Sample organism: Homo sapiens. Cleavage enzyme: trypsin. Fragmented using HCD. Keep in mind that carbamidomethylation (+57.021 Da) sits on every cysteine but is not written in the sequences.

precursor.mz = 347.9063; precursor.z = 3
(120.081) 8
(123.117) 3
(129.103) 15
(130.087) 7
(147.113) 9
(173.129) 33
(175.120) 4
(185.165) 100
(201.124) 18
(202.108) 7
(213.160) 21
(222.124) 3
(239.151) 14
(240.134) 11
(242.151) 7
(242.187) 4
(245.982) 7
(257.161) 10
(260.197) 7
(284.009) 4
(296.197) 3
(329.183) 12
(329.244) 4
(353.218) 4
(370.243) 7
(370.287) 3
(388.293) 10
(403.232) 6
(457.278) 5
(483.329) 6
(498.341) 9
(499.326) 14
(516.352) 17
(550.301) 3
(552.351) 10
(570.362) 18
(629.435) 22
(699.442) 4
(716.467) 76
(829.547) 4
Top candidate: IVISIQKLK [0.99]
Chemical formula: C49H92N12O12 | Calculated monoisotopic mass: 1040.6958 Da | Precursor mass error: +1.2 ppm | Intensity explained: 79% | Cleavages seen: 7 of 8 | Precursor neutral mass: 1040.697 Da
Matched peaks: 129.103 is y1-H2O; 130.087 is y1-NH3; 147.113 is y1; 173.129 is internal-IS-CO; 185.165 is a2; 201.124 is internal-IS; 213.160 is b2; 242.151 is internal-IQ; 242.187 is y2-H2O; 257.161 is internal-QK; 260.197 is y2; 329.183 is internal-SIQ; 370.243 is internal-IQK; 388.293 is y3; 457.278 is internal-SIQK; 483.329 is internal-IQKL; 498.341 is y4-H2O; 499.326 is y4-NH3; 516.352 is y4; 629.435 is y5; 699.442 is y6-NH3; 716.467 is y6; 829.547 is y7